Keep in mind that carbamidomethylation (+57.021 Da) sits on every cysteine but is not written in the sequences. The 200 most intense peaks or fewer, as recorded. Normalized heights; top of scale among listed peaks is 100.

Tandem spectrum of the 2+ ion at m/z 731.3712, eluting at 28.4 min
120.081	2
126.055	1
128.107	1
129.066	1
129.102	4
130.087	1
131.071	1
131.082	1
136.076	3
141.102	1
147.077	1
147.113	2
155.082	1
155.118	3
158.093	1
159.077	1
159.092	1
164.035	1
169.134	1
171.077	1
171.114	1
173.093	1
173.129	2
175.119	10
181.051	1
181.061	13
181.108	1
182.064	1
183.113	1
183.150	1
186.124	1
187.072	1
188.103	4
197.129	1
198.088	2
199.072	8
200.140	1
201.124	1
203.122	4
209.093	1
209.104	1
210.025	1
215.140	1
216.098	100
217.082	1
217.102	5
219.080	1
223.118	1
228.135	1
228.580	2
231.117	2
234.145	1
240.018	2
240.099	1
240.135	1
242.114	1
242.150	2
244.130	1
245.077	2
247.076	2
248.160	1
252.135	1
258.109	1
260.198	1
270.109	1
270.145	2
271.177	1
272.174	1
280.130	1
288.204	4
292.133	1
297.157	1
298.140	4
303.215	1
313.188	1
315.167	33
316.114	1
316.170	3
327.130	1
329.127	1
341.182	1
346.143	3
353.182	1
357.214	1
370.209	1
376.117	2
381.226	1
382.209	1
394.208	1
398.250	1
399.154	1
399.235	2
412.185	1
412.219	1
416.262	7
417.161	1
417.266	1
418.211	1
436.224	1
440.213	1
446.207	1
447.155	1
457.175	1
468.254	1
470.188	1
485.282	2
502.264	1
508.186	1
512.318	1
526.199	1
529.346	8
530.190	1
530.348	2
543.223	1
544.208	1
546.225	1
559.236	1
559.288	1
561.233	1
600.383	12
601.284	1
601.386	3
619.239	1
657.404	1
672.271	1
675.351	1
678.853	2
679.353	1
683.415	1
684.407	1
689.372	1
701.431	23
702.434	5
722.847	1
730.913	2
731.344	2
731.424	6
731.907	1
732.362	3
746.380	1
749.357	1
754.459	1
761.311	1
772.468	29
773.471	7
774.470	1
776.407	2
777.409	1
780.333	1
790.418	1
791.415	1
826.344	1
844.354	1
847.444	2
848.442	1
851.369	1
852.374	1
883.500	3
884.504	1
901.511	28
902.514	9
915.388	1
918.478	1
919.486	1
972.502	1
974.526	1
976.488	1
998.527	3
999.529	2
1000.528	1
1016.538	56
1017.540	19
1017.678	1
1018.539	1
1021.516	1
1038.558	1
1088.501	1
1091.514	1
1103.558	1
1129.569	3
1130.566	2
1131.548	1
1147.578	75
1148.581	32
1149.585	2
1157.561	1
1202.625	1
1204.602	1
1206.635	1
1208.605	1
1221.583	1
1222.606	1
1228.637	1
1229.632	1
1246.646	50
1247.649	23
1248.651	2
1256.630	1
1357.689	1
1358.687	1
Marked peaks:
175.12  y1
288.20  y2
416.26  y3
529.35  y4
600.38  y5
701.43  y6
772.47  y7
901.51  y8
1016.54  y9
1147.58  y10
1246.65  y11
216.10  b2
315.17  b3
446.21  b4
561.23  b5
761.31  b7
158.09  y1-NH3
271.18  y2-NH3
398.25  y3-H2O
399.24  y3-NH3
512.32  y4-NH3
683.42  y6-H2O
684.41  y6-NH3
754.46  y7-H2O
883.50  y8-H2O
998.53  y9-H2O
1129.57  y10-H2O
1228.64  y11-H2O
1357.69  y12-NH3
678.85  y12-H2O^2
198.09  b2-H2O
199.07  b2-NH3
297.16  b3-H2O
298.14  b3-NH3
543.22  b5-H2O
544.21  b5-NH3
672.27  b6-H2O
844.35  b8-H2O
915.39  b9-H2O
188.10  a2
418.21  a4
155.08  internal AT-H2O
173.09  internal AT
200.14  internal QV-CO
203.12  internal VM-CO
217.08  internal DE-CO
219.08  internal MD-CO
228.14  internal QV
231.12  internal VM
242.15  internal LQ
244.13  internal ATA
245.08  internal DE
247.08  internal MD
313.19  internal ALQ
316.11  internal DEA
346.14  internal VMD
357.21  internal ATAL
376.12  internal MDE
417.16  internal DEAT
447.16  internal MDEA
217.10  b2 13C
316.17  b3 13C
417.27  y3 13C
530.35  y4 13C
601.39  y5 13C
679.35  y12-H2O^2 13C
702.43  y6 13C
773.47  y7 13C
774.47  y7 13C2
884.50  y8-H2O 13C
902.51  y8 13C
999.53  y9-H2O 13C
1000.53  y9-H2O 13C2
1017.54  y9 13C
1018.54  y9 13C2
1130.57  y10-H2O 13C
1148.58  y10 13C
1149.59  y10 13C2
1229.63  y11-H2O 13C
1247.65  y11 13C
1248.65  y11 13C2
1358.69  y12-NH3 13C
Call: SQVMDEATALQLR (prob. 0.99)
Modifications: none; Molecular formula: C60H104N18O22S; Theoretical neutral mass: 1460.7293 Da; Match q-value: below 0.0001; Organism: Homo sapiens; Observed mass: 1460.728 Da; Order not fixed by the main ion series: S1-Q2

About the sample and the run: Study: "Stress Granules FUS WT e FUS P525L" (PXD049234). The sample under study is from Homo sapiens. The study characterises the protein content of stress granules in a neural human cell model carrying wild-type FUS or the ALS-linked FUS P525L mutant. Stress granules induced by arsenite were immunoprecipitated through GFP-tagged G3BP1, with beads-only controls, in triplicate. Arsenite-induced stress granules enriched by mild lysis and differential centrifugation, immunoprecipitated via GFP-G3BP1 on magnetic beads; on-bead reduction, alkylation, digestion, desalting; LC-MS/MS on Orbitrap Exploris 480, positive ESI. Experimental condition: material: stress granule immunoprecipitate; genotype: FUS P525L; treatment: anti-GFP pull-down (GFP-G3BP1); stress: sodium arsenite 0.5 mM. Proteolytic enzyme: trypsin. Peptides were fragmented with HCD and the spectra were recorded on Orbitrap Exploris 480.